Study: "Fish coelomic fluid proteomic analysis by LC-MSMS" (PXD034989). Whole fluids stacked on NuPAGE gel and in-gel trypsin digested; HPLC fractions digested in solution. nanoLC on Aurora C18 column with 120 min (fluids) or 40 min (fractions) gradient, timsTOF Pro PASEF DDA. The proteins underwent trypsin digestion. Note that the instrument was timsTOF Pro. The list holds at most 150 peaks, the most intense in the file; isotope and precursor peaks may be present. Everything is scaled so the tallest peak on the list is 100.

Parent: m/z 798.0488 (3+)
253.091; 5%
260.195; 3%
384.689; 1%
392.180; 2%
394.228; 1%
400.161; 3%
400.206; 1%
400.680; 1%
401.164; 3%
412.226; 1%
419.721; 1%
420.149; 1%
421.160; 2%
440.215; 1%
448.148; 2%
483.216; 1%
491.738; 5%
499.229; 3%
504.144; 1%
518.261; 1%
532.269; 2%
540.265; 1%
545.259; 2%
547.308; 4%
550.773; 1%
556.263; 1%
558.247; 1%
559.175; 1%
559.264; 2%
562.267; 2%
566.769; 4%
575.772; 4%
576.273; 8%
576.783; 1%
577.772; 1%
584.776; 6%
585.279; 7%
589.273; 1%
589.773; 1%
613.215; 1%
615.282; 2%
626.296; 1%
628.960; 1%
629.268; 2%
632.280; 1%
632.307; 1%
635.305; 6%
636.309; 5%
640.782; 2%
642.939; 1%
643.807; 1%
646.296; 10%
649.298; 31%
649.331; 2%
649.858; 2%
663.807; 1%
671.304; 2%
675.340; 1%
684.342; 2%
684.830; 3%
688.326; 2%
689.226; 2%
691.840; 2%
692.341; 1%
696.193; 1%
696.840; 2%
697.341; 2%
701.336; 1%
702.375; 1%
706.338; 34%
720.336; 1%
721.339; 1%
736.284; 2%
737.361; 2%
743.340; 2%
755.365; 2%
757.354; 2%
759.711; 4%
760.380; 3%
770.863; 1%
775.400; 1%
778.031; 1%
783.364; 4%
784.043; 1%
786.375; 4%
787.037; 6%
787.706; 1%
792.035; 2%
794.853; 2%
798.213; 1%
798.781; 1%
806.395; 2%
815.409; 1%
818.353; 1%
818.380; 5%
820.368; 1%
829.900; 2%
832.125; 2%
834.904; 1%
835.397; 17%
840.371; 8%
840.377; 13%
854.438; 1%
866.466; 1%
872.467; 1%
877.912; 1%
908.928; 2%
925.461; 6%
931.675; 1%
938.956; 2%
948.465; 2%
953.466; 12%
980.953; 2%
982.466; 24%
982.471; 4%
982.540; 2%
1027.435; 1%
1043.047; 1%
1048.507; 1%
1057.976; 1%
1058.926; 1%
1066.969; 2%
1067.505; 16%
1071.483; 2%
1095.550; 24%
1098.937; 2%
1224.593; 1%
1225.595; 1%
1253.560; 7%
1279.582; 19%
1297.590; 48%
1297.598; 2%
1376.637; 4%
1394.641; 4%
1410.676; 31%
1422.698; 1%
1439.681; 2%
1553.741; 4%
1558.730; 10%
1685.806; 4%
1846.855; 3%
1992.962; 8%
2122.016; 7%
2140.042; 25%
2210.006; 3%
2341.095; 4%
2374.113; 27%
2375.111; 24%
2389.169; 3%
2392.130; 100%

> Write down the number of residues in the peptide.
It has 20 residues.

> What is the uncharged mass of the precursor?
Result 2391.125 Da; calc: (m/z − 1.00728) × 3.

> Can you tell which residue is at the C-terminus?
Lysine, i.e. K.

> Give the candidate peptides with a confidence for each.
DHFVFHGINTELFQC[+57.0215]GTELK
Conf.: 99%
Lower-ranked matches: none close

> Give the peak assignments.
- 253.091: b2
- 260.195: y2
- 392.180: b6++
- 400.161: b3
- 448.148: internal-C[+57.0215]GTE
- 483.216: y8-NH3++
- 491.738: y8++
- 499.229: b4
- 518.261: internal-ELFQ
- 547.308: y5
- 575.772: b10-H2O++
- 576.273: b10-NH3++
- 584.776: b10++
- 585.279: b10++ M+1
- 640.782: b11-NH3++
- 646.296: b5
- 649.298: b11++
- 696.840: b12-H2O++
- 697.341: b12-H2O++ M+1
- 720.336: y12++
- 755.365: a6
- 759.711: y19+++
- 770.863: b13-NH3++
- 783.364: b6
- 792.035: p-H2O+++
- 818.380: y7-NH3
- 834.904: b14-NH3++
- 835.397: y7
- 840.377: b7
- 925.461: a8
- 938.956: y16-NH3++
- 953.466: b8
- 982.466: y8
- 1057.976: b18-H2O++
- 1066.969: b18++
- 1067.505: b9
- 1095.550: y9
- 1224.593: y10
- 1225.595: y10 M+1
- 1279.582: b11-H2O
- 1297.598: b11
- 1410.676: b12
- 1439.681: y12
- 1685.806: b14
- 1992.962: y17
- 2122.016: y18-H2O
- 2140.042: y18
- 2392.130: p